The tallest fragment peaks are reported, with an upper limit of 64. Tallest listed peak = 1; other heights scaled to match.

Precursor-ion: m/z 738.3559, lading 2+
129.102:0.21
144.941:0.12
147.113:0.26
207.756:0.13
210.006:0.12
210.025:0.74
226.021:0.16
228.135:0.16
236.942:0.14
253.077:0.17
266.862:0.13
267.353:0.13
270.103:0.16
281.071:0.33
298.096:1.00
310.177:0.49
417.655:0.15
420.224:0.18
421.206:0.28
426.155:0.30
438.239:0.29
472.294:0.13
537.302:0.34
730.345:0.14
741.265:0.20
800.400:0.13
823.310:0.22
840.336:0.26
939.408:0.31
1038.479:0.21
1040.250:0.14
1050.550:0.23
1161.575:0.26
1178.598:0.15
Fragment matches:
| m/z | ion |
|---|---|
| 298.10 | b(2) |
| 310.18 | y(2) |
| 537.30 | y(4) |
| 939.41 | b(8) |
| 426.16 | b(3) |
| 438.24 | y(3) |
| 421.21 | y(3)-NH3 |
| 147.11 | y(1) |
| 840.34 | b(7) |
| 1161.58 | y(10)-NH3 |
| 1050.55 | y(9) |
| 823.31 | b(7)-NH3 |
| 1038.48 | b(9) |
| 129.10 | y(1)-H2O |
| 741.27 | b(6) |
| 420.22 | y(3)-H2O |
| 270.10 | a(2) |
| 228.14 | internal VQ |
| 1178.60 | y(10) |
Proposed sequence: C(+57.02)HQSNNVVVQYK (very high)
Modified residues: carbamidomethylation on C1; Calculated monoisotopic mass: 1474.6987 Da; Bond coverage: 8 of 11; Stretches of unproven order: C1-H2, S4-N6

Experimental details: The sample was digested using trypsin. Spectra were recorded on Q Exactive using HCD fragmentation.